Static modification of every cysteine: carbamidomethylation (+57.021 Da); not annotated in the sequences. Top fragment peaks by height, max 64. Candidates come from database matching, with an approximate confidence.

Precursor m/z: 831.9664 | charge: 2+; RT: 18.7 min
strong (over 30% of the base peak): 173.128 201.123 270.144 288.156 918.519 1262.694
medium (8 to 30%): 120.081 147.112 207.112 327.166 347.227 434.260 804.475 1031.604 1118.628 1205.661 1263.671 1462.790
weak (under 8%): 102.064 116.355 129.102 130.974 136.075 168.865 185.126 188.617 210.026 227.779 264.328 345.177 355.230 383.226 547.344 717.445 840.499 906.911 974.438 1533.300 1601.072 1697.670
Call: SISIGSSINSGLLSSLK
Chance of being right: 99%
Next best: none in contention
PTMs: none | Theoretical neutral mass: 1661.9200 Da | Precursor error: -1.0 ppm | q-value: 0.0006 | Source protein: TPR repeat-containing protein DDB_G0287407 (DDB_G0287407, Q54KD0) | Observed mass: 1661.918 Da | Residues whose order the peaks leave open: S1-I2, G11-L12, S15-L16
Marked peaks:
| m/z | ion |
|---|---|
| 129.102 | y_1-H2O+ |
| 147.112 | y_1+ |
| 173.128 | a_2+ |
| 201.123 | b_2+ |
| 270.144 | b_3-H2O+ |
| 288.156 | b_3+ |
| 345.177 | int. SIGS |
| 347.227 | y_3+ |
| 383.226 | b_4-H2O+ |
| 434.260 | y_4+ |
| 547.344 | y_5+ |
| 717.445 | y_7+ |
| 804.475 | y_8+ |
| 918.519 | y_9+ |
| 1031.604 | y_10+ |
| 1118.628 | y_11+ |
| 1205.661 | y_12+ |
| 1262.694 | y_13+ |
| 1462.790 | y_15+ |

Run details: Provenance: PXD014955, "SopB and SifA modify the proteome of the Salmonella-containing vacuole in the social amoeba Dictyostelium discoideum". Species listed for the study: Dictyostelium discoideum and Salmonella enterica subsp. enterica serovar Typhimurium str. 14028S. The protein sample was treated with trypsin for digestion. Measured on Q Exactive (HCD).